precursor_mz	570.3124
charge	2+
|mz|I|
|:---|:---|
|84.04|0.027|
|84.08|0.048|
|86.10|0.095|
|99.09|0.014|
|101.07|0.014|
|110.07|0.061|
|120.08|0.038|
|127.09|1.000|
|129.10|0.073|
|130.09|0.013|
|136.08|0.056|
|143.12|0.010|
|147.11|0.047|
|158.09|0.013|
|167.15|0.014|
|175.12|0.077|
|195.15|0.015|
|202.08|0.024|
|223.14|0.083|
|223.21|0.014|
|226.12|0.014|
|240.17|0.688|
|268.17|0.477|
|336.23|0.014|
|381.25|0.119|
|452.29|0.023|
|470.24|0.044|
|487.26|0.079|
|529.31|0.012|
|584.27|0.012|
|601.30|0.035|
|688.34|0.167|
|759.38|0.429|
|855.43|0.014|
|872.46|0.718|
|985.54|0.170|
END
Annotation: 127.09: a1, 872.46: y8, 240.17: a2, 268.17: b2, 759.38: y7, 985.54: y9, 688.34: y6, 381.25: b3, 86.10: immonium L/I, 487.26: y4, 175.12: y1, 470.24: y4-NH3, 601.30: y5, 202.08: int. SN, 452.29: b4, 855.43: y8-NH3, 158.09: y1-NH3, 584.27: y5-NH3
Proposed sequence: [Carbamidomethyl]-PLIASNPTNR
Conf.: more likely than not, 80%
Neutral mass: 1138.610 Da

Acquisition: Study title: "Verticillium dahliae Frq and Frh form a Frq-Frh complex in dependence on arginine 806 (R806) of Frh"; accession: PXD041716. Sample source (organism): Verticillium dahliae JR2. Sample details: strain: JR2; material: mycelium; medium: simulated xylem medium; time: 2 days; extract: GFP pull-down eluate. Protease: trypsin. For these measurements the instrument was Q Exactive HF. The peak lists were processed by MaxQuant, which moves fragments of known charge to their 1+ m/z.